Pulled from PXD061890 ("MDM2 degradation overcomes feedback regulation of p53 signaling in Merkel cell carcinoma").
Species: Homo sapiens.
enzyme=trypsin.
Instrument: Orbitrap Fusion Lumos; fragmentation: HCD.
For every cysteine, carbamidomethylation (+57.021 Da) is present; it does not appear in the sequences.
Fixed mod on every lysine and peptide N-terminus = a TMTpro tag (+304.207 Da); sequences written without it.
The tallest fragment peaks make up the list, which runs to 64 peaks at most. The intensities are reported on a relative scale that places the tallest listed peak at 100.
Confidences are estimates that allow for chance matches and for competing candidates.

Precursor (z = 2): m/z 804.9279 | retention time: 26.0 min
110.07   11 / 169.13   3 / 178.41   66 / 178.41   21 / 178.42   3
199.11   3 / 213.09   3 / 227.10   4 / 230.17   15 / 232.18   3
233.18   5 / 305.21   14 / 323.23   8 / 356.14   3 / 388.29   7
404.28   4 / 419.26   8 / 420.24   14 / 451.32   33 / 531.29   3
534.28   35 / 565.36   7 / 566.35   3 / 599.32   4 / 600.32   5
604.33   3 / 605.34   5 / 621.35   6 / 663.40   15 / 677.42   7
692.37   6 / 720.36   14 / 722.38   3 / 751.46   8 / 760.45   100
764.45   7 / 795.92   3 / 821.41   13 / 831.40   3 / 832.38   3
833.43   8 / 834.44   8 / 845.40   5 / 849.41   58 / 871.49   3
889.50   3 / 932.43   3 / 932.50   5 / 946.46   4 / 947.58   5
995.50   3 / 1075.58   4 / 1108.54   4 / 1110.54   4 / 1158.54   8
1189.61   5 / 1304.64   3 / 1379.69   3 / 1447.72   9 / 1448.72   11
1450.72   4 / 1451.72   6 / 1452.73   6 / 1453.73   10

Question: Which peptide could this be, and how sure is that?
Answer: NDWEPPDK
Posterior probability: 0.99

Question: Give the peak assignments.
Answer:
ion	m/z
y1	451.32
y2	566.35
y3	663.40
y4	760.45
y5	889.50
y6	1075.58
b1	419.26
b2	534.28
b3	720.36
b4	849.41
b5	946.46
b7	1158.54
y5-18	871.49
b4-18	831.40
b4-17	832.38
a3	692.37
a4	821.41
precursor-18^2+	795.92
EP-28 internal	199.11
PD internal	213.09
EP internal	227.10
tag ion	305.21
Looks chimeric with: VCSASGQNPEEPVSVNK/3 at m/z 804.09, with y2 565.36, b4 722.38, y4 751.46, y6 947.58, b8 1108.54